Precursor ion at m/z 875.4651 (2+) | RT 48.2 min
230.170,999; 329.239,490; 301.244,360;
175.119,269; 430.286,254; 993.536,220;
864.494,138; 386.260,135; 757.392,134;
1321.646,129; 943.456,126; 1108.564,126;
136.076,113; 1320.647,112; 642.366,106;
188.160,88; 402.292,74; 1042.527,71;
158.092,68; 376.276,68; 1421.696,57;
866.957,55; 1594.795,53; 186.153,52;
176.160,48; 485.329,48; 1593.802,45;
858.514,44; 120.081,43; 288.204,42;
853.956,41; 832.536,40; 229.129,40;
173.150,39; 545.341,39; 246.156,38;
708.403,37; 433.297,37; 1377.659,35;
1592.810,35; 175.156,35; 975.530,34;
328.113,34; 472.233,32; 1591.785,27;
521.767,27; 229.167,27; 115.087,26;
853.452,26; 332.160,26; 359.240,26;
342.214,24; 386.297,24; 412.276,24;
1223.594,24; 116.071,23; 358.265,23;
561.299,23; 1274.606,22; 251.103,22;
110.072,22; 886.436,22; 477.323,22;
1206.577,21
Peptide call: [+229.1629]-VTPDDEGVYSVIAR
Match probability: 99%
Runners-up: n/a
Error: +0.5 ppm
Intensity explained: 77%
Bonds covered: 12 of 13
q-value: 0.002
From protein: Titin (Ttn, A2ASS6)
Organism: Mus musculus
Specificity: one end was not made by the enzyme
Residues the ladder does not order: S10-V11
Fragment annotation: 136.076 (Y immonium), 158.092 (y1-NH3), 175.119 (y1), 229.129 (y2-NH3), 230.170 (intact tag), 246.156 (y2), 251.103 (int. YS), 301.244 (a1), 328.113 (int. PDD), 329.239 (b1), 342.214 (y3-NH3), 359.240 (y3), 402.292 (a2), 412.276 (b2-H2O), 430.286 (b2), 545.341 (y5), 642.366 (b4), 708.403 (y6), 757.392 (b5), 864.494 (y8), 866.957 (precursor-NH3^2+), 886.436 (b6), 943.456 (b7), 975.530 (y9-H2O), 993.536 (y9), 1042.527 (b8), 1108.564 (y10), 1223.594 (y11), 1274.606 (b10-H2O), 1320.647 (y12), 1321.646 (y12 M+1), 1421.696 (y13)

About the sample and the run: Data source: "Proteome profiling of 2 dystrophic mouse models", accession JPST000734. Organism of origin: Mus musculus. Experimental condition: strain: C57BL/6 background; material: tibialis anterior muscle; health: mixed: healthy and Duchenne muscular dystrophy models; time: 80 weeks of age; multiplexed genotypes: wild type, mdx, mdx52 (3 mice each); fraction: IEF fraction 15. The enzyme used for digestion was trypsin. Tandem mass spectra were obtained on Q Exactive by means of HCD fragmentation.